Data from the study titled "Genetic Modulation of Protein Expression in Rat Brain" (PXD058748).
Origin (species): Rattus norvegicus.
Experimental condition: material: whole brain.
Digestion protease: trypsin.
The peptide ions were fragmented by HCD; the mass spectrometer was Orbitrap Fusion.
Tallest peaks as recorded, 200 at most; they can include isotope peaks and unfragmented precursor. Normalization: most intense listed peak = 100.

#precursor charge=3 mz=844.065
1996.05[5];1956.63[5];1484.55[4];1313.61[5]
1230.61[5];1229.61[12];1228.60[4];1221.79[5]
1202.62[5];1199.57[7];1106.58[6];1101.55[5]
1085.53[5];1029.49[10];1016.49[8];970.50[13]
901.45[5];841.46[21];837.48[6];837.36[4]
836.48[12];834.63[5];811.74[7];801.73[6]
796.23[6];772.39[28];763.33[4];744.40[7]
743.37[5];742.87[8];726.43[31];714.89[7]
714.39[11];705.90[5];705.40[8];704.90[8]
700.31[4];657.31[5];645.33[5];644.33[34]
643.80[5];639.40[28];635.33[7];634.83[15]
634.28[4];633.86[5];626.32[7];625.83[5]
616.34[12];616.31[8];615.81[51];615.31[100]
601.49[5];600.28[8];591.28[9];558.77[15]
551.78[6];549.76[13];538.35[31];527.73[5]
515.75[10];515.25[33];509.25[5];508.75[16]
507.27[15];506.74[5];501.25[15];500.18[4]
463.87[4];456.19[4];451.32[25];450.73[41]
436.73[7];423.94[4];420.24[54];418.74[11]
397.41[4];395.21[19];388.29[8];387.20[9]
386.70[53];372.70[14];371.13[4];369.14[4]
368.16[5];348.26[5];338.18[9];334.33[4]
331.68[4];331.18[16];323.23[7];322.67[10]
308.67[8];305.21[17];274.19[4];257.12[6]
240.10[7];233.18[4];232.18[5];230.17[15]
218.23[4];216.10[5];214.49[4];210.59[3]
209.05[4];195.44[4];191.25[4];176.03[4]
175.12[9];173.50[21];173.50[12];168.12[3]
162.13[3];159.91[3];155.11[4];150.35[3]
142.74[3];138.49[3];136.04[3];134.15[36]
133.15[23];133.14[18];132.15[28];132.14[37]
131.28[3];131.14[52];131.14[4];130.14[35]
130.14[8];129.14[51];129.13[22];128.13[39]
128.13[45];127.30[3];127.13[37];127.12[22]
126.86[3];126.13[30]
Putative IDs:
1. [TMTpro]-DSHQQESTNNDEDSTSK[TMTpro], probability 0.99
Formula: C88[13C]14H162N26[15N]4O44; Calculated monoisotopic mass: 2529.1712 Da; Intensity explained: 60%; Organism: Rattus norvegicus
Assigned peaks: y1 = 451.32 | y2 = 538.35 | y3 = 639.40 | y4 = 726.43 | y5 = 841.46 | y6 = 970.50 | y7 = 1085.53 | y8 = 1199.57 | y8++ = 600.28 | y9 = 1313.61 | y9++ = 657.31 | b1 = 420.24 | b2 = 507.27 | b3 = 644.33 | b3++ = 322.67 | b4 = 772.39 | b4++ = 386.70 | b5++ = 450.73 | b6 = 1029.49 | b6++ = 515.25 | b7++ = 558.77 | y8-H2O++ = 591.28 | b3-H2O = 626.32 | b6-NH3++ = 506.74 | b7-H2O++ = 549.76 | a3 = 616.34 | a4 = 744.40 | int(TN) = 216.10 | int(QQ) = 257.12 | cleaved tag = 305.21 | reporter = 126.13 | reporter = 127.12 | reporter = 127.13 | reporter = 128.13 | reporter = 128.13 | reporter = 129.13 | reporter = 129.14 | reporter = 130.14 | reporter = 130.14 | reporter = 131.14 | reporter = 131.14 | reporter = 132.14 | reporter = 132.15 | reporter = 133.14 | reporter = 133.15 | reporter = 134.15 | b4++ isotope = 387.20 | b6++ isotope = 515.75 | b3 isotope = 645.33